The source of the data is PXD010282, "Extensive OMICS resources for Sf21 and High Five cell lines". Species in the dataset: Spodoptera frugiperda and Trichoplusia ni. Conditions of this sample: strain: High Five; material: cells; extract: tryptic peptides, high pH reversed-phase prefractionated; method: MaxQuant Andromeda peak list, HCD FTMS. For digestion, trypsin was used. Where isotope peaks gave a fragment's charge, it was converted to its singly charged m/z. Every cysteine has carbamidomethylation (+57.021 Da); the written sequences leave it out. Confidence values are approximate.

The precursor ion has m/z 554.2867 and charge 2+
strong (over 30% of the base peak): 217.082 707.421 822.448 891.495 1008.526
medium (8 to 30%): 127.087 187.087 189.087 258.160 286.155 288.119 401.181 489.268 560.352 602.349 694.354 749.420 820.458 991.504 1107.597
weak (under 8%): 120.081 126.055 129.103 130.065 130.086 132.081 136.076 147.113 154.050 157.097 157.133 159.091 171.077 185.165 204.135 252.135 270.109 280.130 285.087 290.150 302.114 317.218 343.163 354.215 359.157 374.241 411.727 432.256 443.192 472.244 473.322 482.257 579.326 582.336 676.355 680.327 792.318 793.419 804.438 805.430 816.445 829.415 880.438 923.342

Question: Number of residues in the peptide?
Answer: Its length is 10 residues.

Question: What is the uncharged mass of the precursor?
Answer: Computed: 1106.559 Da. Method: (m/z − 1.00728) × 2.

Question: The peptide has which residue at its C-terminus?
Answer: Lysine (K)

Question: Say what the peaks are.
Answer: 147.113 [y1], 374.241 [y3], 489.268 [y4], 602.349 [y5], 749.420 [y6], 820.458 [y7], 891.495 [y8], 217.082 [b2], 288.119 [b3], 359.157 [b4], 129.103 [y1-H2O], 130.086 [y1-NH3], 472.244 [y4-NH3], 270.109 [b3-H2O], 189.087 [a2], 290.150 [int. AAF], 343.163 [int. IDN], 120.081 [Imm-F]

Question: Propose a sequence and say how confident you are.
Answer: SEAAFIDNLK
P(correct): 0.99

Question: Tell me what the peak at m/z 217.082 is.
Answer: m/z 217.082 is labelled b2, which refers to the first 2 residues (SE), charge 1+.

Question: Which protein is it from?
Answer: SFRICE_010299 (SFRICE_010299, A0A2H1WCC8, Spodoptera frugiperda), residues 41 to 50 (shared; other genes: 1).